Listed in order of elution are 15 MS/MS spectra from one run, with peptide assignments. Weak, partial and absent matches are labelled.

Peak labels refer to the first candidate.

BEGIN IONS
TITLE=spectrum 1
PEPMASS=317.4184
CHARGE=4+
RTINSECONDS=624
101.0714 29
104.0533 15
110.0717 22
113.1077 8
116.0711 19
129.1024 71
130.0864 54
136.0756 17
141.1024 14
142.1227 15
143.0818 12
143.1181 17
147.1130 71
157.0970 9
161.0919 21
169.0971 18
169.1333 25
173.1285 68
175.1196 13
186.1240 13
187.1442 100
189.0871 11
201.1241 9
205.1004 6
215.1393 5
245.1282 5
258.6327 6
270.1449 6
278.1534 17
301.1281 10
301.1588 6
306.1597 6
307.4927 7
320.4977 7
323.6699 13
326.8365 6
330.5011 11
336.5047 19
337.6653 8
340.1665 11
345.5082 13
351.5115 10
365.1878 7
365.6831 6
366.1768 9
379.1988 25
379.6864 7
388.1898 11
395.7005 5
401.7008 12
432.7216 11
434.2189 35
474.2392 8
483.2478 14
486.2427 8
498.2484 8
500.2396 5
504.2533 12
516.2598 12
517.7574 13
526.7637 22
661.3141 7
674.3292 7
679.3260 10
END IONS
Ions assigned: 104.0533 imm M | 110.0717 imm H | 129.1024 y1-18 | 130.0864 y1-17 | 136.0756 imm Y | 147.1130 y1 | 161.0919 int. ST-28 | 173.1285 int. IS-28 | 187.1442 a2 | 189.0871 int. ST | 201.1241 int. IS | 215.1393 b2 | 258.6327 y4(2+) | 278.1534 y2 | 301.1281 int. YH | 340.1665 y5(2+) | 351.5115 y8(3+) | 379.1988 y3 | 432.7216 y6(2+) | 474.2392 y7-18(2+) | 483.2478 y7(2+) | 486.2427 int. K[Carbamidomethyl]YH | 498.2484 y4-18 | 516.2598 y4 | 517.7574 y8-18(2+) | 526.7637 y8(2+) | 661.3141 y5-18 | 679.3260 y5
Proposed peptide: TISTK[Carbamidomethyl]YHTMK (prob. 0.90)
Modifications: carbamidomethylation on K5
Theoretical neutral mass: 1265.6438 Da
Explained intensity: 61%
Cleavages seen: 8 of 9
Measured neutral mass: 1265.644 Da

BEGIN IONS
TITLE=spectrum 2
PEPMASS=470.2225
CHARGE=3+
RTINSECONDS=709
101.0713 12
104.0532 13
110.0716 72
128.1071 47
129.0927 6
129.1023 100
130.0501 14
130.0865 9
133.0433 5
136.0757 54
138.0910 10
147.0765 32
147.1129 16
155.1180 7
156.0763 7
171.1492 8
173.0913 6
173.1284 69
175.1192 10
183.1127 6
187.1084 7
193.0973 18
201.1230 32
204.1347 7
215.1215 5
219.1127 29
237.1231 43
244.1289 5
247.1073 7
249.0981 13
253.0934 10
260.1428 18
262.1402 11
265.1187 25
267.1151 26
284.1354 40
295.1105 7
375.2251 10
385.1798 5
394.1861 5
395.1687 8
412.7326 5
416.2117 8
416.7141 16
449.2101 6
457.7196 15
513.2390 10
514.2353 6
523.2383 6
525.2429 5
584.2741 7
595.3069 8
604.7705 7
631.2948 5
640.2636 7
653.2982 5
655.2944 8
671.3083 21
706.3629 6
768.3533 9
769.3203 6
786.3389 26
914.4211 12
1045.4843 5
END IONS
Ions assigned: 101.0713 imm Q | 104.0532 imm M | 110.0716 imm H | 130.0501 y1-17 | 136.0757 imm Y | 147.0765 y1 | 173.0913 int. AT | 173.1284 a2 | 183.1127 b2-18 | 201.1230 b2 | 237.1231 int. TY-28 | 244.1289 int. KD | 247.1073 int. TY-18 | 260.1428 int. MK | 265.1187 int. TY | 267.1151 int. YM-28 | 284.1354 y2 | 295.1105 int. YM | 395.1687 y3-17 | 449.2101 y8-17(2+) | 457.7196 y8(2+) | 513.2390 y4 | 514.2353 y9-18(2+) | 523.2383 y9(2+) | 584.2741 y5 | 604.7705 y10(2+) | 653.2982 y6-18 | 655.2944 y11(2+) | 671.3083 y6 | 769.3203 y7-17 | 786.3389 y7 | 914.4211 y8 | 1045.4843 y9
Proposed peptide: VTYMKDSATQHQ (prob. 0.99)
Modifications: none
Theoretical neutral mass: 1407.6453 Da
Explained intensity: 60%
Cleavages seen: 10 of 11
Organism: Salmo salar
Measured neutral mass: 1407.646 Da

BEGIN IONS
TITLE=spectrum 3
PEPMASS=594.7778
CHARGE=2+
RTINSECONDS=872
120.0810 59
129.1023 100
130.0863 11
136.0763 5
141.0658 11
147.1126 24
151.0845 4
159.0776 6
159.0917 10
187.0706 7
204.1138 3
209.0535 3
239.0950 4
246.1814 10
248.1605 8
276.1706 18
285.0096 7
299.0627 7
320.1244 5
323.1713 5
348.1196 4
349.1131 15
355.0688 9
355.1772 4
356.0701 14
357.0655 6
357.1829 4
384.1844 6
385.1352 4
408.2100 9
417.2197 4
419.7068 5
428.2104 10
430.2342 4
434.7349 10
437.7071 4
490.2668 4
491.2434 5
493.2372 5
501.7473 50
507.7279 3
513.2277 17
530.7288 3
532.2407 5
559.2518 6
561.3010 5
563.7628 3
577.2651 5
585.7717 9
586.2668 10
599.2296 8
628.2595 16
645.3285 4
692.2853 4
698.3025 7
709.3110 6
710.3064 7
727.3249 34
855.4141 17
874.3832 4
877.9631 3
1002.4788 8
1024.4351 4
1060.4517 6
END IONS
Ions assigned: 120.0810 imm F | 129.1023 y1-18 | 130.0863 y1-17 | 147.1126 y1 | 159.0776 a2 | 187.0706 b2 | 248.1605 y2 | 276.1706 int. FK | 419.7068 y7-17(2+) | 428.2104 y7(2+) | 490.2668 int. DFKV | 491.2434 y4 | 493.2372 y8-17(2+) | 501.7473 y8(2+) | 559.2518 y9(2+) | 561.3010 b5 | 585.7717 precursor-18(2+) | 586.2668 precursor-17(2+) | 628.2595 y5 | 698.3025 b6 | 709.3110 y6-18 | 710.3064 y6-17 | 727.3249 y6 | 855.4141 y7 | 1002.4788 y8 | 1024.4351 b9-18
Proposed peptide: ADFKVDENTK with a sodium ion in place of a proton (+21.982 Da) (unlocalised) (prob. 0.90)
Organism: Salmo salar
Measured neutral mass: 1187.541 Da

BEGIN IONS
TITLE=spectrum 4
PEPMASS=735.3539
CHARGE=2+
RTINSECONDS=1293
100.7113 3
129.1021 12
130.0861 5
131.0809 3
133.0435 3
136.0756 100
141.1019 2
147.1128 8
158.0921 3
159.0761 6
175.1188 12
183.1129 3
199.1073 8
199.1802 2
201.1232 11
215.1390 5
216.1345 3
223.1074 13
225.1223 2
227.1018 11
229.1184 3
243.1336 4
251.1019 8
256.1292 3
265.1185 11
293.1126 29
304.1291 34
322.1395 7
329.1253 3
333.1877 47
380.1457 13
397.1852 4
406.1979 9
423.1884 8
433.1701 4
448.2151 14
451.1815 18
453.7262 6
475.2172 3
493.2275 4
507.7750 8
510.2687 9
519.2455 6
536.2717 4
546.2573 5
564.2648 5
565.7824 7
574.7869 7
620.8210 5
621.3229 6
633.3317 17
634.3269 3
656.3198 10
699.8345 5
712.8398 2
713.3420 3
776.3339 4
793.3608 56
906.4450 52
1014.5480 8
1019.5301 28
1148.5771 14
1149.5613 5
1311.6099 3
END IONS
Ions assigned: 131.0809 a2 | 133.0435 imm C(cam) | 136.0756 imm Y | 158.0921 y1-17 | 159.0761 b2 | 175.1188 y1 | 215.1390 int. EL-28 | 223.1074 int. SY-28 | 225.1223 int. EL-18 | 243.1336 int. EL | 251.1019 int. SY | 265.1185 int. YE-28 | 293.1126 int. YE | 304.1291 b3-18 | 322.1395 b3 | 333.1877 y3 | 380.1457 int. SYE | 397.1852 y6(2+) | 406.1979 int. YEL | 423.1884 a4 | 433.1701 b4-18 | 448.2151 y4 | 451.1815 b4 | 453.7262 y7(2+) | 493.2275 int. SYEL | 510.2687 y8(2+) | 536.2717 a5 | 546.2573 b5-18 | 564.2648 b5 | 565.7824 y9-18(2+) | 574.7869 y9(2+) | 633.3317 y5 | 656.3198 y10(2+) | 699.8345 y11(2+) | 776.3339 y6-17 | 793.3608 y6 | 906.4450 y7 | 1019.5301 y8 | 1148.5771 y9
Proposed peptide: ASYELLC[Carbamidomethyl]K[Carbamidomethyl]DGTR (prob. 0.75)
Measured neutral mass: 1468.693 Da

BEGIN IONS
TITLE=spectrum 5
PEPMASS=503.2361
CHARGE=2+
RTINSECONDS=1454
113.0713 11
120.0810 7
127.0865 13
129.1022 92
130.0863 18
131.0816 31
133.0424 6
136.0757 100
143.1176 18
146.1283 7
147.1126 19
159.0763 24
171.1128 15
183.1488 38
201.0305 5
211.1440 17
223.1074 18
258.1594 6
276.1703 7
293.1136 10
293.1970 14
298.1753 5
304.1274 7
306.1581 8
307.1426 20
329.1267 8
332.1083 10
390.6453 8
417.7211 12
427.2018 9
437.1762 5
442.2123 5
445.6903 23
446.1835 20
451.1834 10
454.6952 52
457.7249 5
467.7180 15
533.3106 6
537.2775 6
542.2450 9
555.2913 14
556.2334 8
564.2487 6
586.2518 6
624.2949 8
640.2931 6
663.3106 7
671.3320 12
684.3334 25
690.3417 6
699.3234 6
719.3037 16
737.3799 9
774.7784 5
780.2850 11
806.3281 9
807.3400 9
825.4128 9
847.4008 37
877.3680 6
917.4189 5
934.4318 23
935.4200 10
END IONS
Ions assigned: 129.1022 y1-18 | 130.0863 y1-17 | 131.0816 a2 | 133.0424 imm C(cam) | 136.0757 imm Y | 147.1126 y1 | 159.0763 b2 | 304.1274 b3-18 | 307.1426 y2 | 467.7180 y7(2+) | 533.3106 y4 | 586.2518 b5 | 671.3320 a6 | 684.3334 y5 | 699.3234 b6 | 847.4008 y6 | 934.4318 y7
Proposed peptide: ASYELLC[Carbamidomethyl]K + a sodium ion in place of a proton (+21.982 Da) (site open) (prob. 0.90)
Measured neutral mass: 1004.458 Da

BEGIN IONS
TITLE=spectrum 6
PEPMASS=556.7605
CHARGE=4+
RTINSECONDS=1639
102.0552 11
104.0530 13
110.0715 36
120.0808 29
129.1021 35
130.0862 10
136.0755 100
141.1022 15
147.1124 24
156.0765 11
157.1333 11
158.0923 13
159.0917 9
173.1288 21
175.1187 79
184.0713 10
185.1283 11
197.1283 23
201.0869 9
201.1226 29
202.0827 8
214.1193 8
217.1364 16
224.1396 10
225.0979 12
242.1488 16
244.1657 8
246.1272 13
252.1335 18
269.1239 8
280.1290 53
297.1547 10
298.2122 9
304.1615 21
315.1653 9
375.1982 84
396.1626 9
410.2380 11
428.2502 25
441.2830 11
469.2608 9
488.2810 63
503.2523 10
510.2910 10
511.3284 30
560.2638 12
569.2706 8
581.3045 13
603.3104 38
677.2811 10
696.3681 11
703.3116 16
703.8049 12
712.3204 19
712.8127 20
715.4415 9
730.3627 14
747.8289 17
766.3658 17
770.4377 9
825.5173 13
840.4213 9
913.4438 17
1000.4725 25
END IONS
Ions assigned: 102.0552 a1 | 110.0715 imm H | 120.0808 imm F | 136.0755 imm Y | 157.1333 int. LA-28 | 158.0923 y1-17 | 175.1187 y1 | 184.0713 int. SN-18 | 185.1283 int. LA | 201.0869 int. AE | 202.0827 int. SN | 225.0979 int. HS | 297.1547 b2-18 | 304.1615 y2 | 315.1653 b2 | 375.1982 y3 | 410.2380 b3-18 | 428.2502 b3 | 488.2810 y4 | 560.2638 y9-18(2+) | 569.2706 y9(2+) | 603.3104 y5 | 703.3116 y12-18(2+) | 703.8049 y12-17(2+) | 712.3204 y12(2+) | 730.3627 b6 | 747.8289 y13(2+) | 766.3658 y6 | 840.4213 b8-18 | 913.4438 y7 | 1000.4725 y8
Proposed peptide: EK[Carbamidomethyl]LTSNAGNDHSFYDLAER (prob. 0.40); or [Carbamidomethyl]-EKLTSNAGNDHSFYDLAER (prob. 0.30)
Positional isomers that this scan does not fully resolve.
Measured neutral mass: 2223.013 Da

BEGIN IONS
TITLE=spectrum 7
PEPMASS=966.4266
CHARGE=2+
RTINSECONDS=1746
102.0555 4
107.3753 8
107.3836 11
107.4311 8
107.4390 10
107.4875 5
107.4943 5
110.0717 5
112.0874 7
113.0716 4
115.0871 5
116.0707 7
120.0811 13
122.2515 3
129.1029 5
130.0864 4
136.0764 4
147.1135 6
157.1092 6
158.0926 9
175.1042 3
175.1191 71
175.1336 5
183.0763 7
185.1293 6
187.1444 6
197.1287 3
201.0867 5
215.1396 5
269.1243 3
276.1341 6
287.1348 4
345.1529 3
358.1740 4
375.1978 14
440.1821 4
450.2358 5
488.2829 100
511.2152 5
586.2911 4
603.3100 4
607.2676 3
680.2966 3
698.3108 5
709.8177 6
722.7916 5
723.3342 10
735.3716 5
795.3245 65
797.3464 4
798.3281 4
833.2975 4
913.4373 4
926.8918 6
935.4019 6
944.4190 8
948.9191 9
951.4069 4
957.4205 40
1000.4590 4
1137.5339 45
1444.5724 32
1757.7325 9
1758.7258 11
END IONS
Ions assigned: 102.0555 imm E | 110.0717 imm H | 112.0874 imm R-17 | 120.0811 imm F | 136.0764 imm Y | 157.1092 y1-18 | 158.0926 y1-17 | 175.1191 y1 | 183.0763 int. AE-18 | 185.1293 int. LA | 187.1444 a2 | 197.1287 b2-18 | 201.0867 int. AE | 215.1396 b2 | 287.1348 y2-17 | 358.1740 y3-17 | 375.1978 y3 | 488.2829 y4 | 603.3100 y5 | 722.7916 b13(2+) | 795.3245 b8 | 913.4373 y7 | 957.4205 precursor-18(2+) | 1137.5339 y9 | 1444.5724 b13 | 1757.7325 b16 | 1758.7258 b16+i
Proposed peptide: LTSNAGNDHSFYDLAER + a sodium ion in place of a proton (+21.982 Da) (site open) (prob. 0.90)
Organism: Salmo salar
Measured neutral mass: 1930.839 Da

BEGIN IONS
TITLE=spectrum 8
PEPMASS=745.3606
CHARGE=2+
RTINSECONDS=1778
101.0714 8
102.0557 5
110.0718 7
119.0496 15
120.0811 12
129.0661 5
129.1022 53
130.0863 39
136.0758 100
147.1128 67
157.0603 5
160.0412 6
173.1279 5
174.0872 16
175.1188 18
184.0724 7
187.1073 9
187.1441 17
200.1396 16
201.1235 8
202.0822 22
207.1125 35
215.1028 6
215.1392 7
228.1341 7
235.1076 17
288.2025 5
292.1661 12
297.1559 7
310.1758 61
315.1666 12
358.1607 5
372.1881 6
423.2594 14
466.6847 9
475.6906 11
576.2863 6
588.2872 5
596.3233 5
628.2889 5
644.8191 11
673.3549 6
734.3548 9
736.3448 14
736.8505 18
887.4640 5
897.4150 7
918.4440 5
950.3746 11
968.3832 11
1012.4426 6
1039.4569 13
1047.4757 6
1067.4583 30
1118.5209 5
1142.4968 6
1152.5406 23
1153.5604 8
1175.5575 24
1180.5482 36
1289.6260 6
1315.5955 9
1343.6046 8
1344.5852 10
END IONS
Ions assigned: 101.0714 int. GA-28 | 102.0557 imm E | 129.0661 int. GA | 129.1022 y1-18 | 130.0863 y1-17 | 136.0758 imm Y | 147.1128 y1 | 173.1279 int. SL-28 | 174.0872 a2 | 184.0724 b2-18 | 187.1073 int. SV | 201.1235 int. SL | 202.0822 b2 | 292.1661 y2-18 | 297.1559 b3-18 | 310.1758 y2 | 315.1666 b3 | 372.1881 b4 | 423.2594 y3 | 588.2872 y11(2+) | 644.8191 y12(2+) | 736.3448 precursor-18(2+) | 736.8505 precursor-17(2+) | 918.4440 y8 | 950.3746 b10-18 | 968.3832 b10 | 1067.4583 b11 | 1118.5209 y10 | 1175.5575 y11 | 1180.5482 b12 | 1343.6046 b13
Proposed peptide: NSLGAEEASSVLYK with a sodium ion in place of a proton (+21.982 Da); the site is not settled (prob. 0.90)
Organism: Salmo salar
Measured neutral mass: 1488.707 Da

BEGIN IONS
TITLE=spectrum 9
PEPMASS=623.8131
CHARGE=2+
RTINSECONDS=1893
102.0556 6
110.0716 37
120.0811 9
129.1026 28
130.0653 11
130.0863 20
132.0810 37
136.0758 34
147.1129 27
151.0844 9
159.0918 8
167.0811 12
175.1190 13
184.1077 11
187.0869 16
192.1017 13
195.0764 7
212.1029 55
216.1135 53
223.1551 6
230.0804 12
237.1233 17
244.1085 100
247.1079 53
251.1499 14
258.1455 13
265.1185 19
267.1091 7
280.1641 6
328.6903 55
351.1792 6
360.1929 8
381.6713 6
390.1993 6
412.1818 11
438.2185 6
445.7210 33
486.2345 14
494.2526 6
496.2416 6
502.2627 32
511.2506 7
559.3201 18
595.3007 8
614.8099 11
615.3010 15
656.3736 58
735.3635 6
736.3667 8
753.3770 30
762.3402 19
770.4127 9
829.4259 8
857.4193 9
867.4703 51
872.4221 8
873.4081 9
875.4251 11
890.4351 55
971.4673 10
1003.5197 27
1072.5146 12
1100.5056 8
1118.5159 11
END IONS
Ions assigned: none made
Proposed peptide: no confident match
Measured neutral mass: 1245.612 Da

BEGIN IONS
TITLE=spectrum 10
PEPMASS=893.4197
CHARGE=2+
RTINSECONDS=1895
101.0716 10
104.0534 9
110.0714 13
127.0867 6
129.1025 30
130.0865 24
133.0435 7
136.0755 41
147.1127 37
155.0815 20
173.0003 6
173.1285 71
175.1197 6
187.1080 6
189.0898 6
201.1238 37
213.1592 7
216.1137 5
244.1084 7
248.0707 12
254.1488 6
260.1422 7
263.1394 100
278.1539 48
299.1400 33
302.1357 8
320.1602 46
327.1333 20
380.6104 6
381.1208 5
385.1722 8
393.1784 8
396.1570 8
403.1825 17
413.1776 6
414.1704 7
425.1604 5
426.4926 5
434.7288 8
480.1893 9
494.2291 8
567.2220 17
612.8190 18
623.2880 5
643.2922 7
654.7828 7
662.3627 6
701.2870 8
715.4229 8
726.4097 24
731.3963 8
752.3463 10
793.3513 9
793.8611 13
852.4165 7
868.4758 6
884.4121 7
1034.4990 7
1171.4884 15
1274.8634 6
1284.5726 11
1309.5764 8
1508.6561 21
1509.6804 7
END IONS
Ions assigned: 101.0716 imm Q | 104.0534 imm M | 129.1025 y1-18 | 130.0865 y1-17 | 147.1127 y1 | 173.1285 a2 | 201.1238 b2 | 260.1422 y2-18 | 278.1539 y2 | 302.1357 int. VSD | 385.1722 b4-18 | 393.1784 y3 | 403.1825 b4 | 494.2291 y4 | 752.3463 b7 | 793.3513 y14(2+) | 884.4121 precursor-18(2+) | 1034.4990 y9 | 1171.4884 y10 | 1284.5726 y11 | 1508.6561 b14
Proposed peptide: TVSDVLDQQVGQTDMK with a sodium ion in place of a proton (+21.982 Da); the site is not settled (prob. 0.90)
Organism: Salmo salar
Measured neutral mass: 1784.825 Da

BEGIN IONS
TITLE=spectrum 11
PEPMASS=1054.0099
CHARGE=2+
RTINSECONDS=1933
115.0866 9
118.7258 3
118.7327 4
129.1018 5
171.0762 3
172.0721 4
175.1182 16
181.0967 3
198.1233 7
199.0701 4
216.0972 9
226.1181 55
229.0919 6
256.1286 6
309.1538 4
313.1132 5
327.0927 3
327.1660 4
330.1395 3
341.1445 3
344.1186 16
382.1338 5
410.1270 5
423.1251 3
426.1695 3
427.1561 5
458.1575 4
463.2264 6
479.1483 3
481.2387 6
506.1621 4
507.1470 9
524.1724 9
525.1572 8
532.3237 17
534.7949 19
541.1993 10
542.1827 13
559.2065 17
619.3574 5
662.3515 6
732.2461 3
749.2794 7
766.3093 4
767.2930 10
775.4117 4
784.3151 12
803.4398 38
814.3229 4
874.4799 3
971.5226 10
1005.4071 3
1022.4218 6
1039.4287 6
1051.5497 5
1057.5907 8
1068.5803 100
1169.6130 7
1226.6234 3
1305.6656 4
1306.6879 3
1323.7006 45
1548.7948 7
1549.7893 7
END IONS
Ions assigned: 172.0721 int. NG | 175.1182 y1 | 198.1233 int. PQ-28 | 199.0701 b2-17 | 216.0972 b2 | 226.1181 int. PQ | 229.0919 int. NGG | 256.1286 int. PGT | 313.1132 b4-17 | 330.1395 b4 | 341.1445 int. N[Deamidated]PQ | 344.1186 int. GGNN[Deamidated] | 426.1695 b5-18 | 427.1561 b5-17 | 481.2387 int. PQPGT | 532.3237 y4 | 534.7949 y10(2+) | 541.1993 b6-18 | 542.1827 b6-17 | 559.2065 b6 | 619.3574 y5 | 662.3515 y13(2+) | 766.3093 b8-18 | 767.2930 b8-17 | 784.3151 b8 | 803.4398 y7 | 874.4799 y8 | 971.5226 y9 | 1022.4218 b11-17 | 1039.4287 b11 | 1051.5497 y10-17 | 1068.5803 y10 | 1169.6130 y11 | 1306.6879 y13-17 | 1323.7006 y13 | 1548.7948 y15 | 1549.7893 y15+i
Proposed peptide: TNGGNN[Deamidated]PQPGTPPAPSSPFLR (prob. 0.80); or TNGGN[Deamidated]NPQPGTPPAPSSPFLR (prob. 0.15)
Positional isomers that this scan does not fully resolve.
Organism: Salmo salar
Measured neutral mass: 2106.005 Da

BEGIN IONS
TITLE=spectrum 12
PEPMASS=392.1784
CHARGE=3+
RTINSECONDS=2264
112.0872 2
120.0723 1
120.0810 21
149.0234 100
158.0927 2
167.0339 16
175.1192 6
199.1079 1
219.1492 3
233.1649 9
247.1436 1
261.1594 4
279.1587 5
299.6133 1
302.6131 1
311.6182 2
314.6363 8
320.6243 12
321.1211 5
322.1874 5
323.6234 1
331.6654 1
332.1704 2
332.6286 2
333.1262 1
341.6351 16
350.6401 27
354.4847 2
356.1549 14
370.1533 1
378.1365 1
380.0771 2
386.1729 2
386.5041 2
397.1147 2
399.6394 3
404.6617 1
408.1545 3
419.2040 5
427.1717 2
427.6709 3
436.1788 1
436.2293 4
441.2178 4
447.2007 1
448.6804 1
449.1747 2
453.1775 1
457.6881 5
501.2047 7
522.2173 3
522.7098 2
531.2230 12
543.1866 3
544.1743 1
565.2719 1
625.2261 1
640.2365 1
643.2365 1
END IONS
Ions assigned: 112.0872 imm R-17 | 120.0810 imm F | 158.0927 y1-17 | 175.1192 y1 | 233.1649 a2 | 261.1594 b2 | 322.1874 y2 | 341.6351 y5-18(2+) | 350.6401 y5(2+) | 354.4847 y8(3+) | 380.0771 int. DPE[Cation:Ca] | 386.1729 precursor-18(3+) | 386.5041 precursor-17(3+) | 399.6394 y6-17(2+) | 408.1545 y6(2+) | 419.2040 y3-17 | 436.2293 y3 | 448.6804 y7-18(2+) | 449.1747 y7-17(2+) | 457.6881 y7(2+) | 522.2173 y8-18(2+) | 522.7098 y8-17(2+) | 531.2230 y8(2+)
Proposed peptide: LFVDPENFR + a calcium ion in place of two protons (+37.947 Da) (site open) (prob. 0.90)
Measured neutral mass: 1173.513 Da

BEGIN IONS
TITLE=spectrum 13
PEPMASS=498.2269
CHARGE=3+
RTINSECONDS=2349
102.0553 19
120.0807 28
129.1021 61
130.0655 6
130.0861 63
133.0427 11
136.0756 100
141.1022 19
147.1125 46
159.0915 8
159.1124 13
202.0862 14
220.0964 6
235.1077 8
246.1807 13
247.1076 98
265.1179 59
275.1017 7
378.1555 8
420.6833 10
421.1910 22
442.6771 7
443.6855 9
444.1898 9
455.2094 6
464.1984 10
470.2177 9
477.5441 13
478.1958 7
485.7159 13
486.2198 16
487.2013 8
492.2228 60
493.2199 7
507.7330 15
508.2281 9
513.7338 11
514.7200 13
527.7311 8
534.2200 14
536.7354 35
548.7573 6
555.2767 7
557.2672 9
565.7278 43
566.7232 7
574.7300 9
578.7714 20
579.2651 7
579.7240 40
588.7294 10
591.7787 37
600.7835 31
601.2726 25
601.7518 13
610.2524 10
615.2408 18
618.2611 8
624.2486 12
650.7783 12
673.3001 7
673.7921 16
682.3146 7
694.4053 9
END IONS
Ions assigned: 102.0553 a1 | 129.1021 y1-18 | 130.0861 y1-17 | 133.0427 imm C(cam) | 136.0756 imm Y | 147.1125 y1 | 159.1124 y3(2+) | 246.1807 y2 | 265.1179 a2 | 275.1017 b2-18 | 455.2094 y12(3+) | 470.2177 y8-18(2+) | 492.2228 precursor-18(3+) | 507.7330 y9(2+) | 548.7573 y10-17(2+) | 557.2672 y10(2+) | 591.7787 y11-18(2+) | 600.7835 y11(2+) | 682.3146 y12(2+)
Proposed peptide: EYSVGTVLEC[Carbamidomethyl]AVK + a calcium ion in place of two protons (+37.947 Da) (site open) (prob. 0.90)
Organism: Salmo salar
Measured neutral mass: 1491.659 Da

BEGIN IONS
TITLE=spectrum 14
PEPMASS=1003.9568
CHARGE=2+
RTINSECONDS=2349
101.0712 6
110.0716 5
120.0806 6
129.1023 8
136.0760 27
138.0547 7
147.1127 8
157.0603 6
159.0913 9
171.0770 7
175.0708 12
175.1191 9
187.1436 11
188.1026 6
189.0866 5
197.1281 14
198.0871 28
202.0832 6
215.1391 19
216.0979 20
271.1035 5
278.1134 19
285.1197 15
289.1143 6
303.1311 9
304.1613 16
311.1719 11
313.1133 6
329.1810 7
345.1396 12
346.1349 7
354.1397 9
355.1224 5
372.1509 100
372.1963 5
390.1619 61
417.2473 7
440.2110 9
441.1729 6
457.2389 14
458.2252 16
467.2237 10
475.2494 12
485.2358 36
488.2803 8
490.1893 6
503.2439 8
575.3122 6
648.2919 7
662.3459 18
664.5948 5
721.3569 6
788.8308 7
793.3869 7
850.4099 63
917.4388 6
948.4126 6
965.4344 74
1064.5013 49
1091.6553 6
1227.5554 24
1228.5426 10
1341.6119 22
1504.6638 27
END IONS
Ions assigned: 136.0760 imm Y | 157.0603 b2-18 | 175.0708 b2 | 187.1436 int. TI-28 | 188.1026 int. NT-28 | 197.1281 int. TI-18 | 198.0871 int. NT-18 | 202.0832 int. SN | 215.1391 int. TI | 216.0979 int. NT | 271.1035 b3-18 | 278.1134 int. YN | 285.1197 int. SNT-18 | 289.1143 b3 | 303.1311 int. SNT | 304.1613 y2 | 311.1719 int. NTI-18 | 329.1810 int. NTI | 372.1509 b4-18 | 390.1619 b4 | 417.2473 y3 | 441.1729 int. YNY | 475.2494 a5 | 485.2358 b5-18 | 488.2803 y4 | 503.2439 b5 | 575.3122 y5 | 648.2919 b6-18 | 662.3459 y6 | 793.3869 y7 | 850.4099 y8 | 948.4126 y9-17 | 965.4344 y9 | 1064.5013 y10 | 1227.5554 y11 | 1341.6119 y12 | 1504.6638 y13
Proposed peptide: SSNTIYNYVDGMSSALRE (prob. 0.99)
Modifications: none
Theoretical neutral mass: 2005.9051 Da
Explained intensity: 79%
Cleavages seen: 15 of 17
Measured neutral mass: 2005.899 Da

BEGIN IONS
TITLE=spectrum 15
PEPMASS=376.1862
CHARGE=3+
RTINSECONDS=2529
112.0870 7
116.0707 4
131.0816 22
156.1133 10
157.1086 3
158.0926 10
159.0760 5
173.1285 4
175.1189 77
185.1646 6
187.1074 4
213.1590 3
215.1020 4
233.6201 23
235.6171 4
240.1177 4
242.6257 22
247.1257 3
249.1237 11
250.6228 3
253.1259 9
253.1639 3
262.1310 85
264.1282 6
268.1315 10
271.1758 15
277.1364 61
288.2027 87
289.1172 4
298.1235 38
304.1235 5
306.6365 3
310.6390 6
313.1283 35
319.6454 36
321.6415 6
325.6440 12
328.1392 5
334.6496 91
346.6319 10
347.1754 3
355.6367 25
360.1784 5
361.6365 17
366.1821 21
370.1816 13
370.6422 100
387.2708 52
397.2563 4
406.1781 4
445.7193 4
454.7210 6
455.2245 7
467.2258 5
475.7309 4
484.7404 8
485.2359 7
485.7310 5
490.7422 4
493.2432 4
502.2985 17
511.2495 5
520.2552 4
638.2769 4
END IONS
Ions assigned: 112.0870 imm R-17 | 131.0816 a2 | 157.1086 y1-18 | 158.0926 y1-17 | 159.0760 b2 | 175.1189 y1 | 271.1758 y2-17 | 288.2027 y2 | 328.1392 y5(2+) | 347.1754 y9(3+) | 370.1816 precursor-18(3+) | 387.2708 y3 | 475.7309 y8-18(2+) | 484.7404 y8(2+) | 502.2985 y4 | 511.2495 y9-18(2+) | 520.2552 y9(2+)
Proposed peptide: SASILDDVLR plus a calcium ion in place of two protons (+37.947 Da), site not determined (prob. 0.90)
Organism: Salmo salar
Measured neutral mass: 1125.537 Da

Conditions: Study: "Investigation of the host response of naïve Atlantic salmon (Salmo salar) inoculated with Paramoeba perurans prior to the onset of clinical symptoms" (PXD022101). Taxonomy: Salmo salar. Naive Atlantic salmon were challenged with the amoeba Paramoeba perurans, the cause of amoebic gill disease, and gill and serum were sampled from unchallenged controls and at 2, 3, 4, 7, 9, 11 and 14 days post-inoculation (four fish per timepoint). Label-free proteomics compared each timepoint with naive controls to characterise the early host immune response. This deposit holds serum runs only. Sample details: material: blood serum. Digestion protease: trypsin. The measurements used Q Exactive as the mass spectrometer and HCD for fragmentation.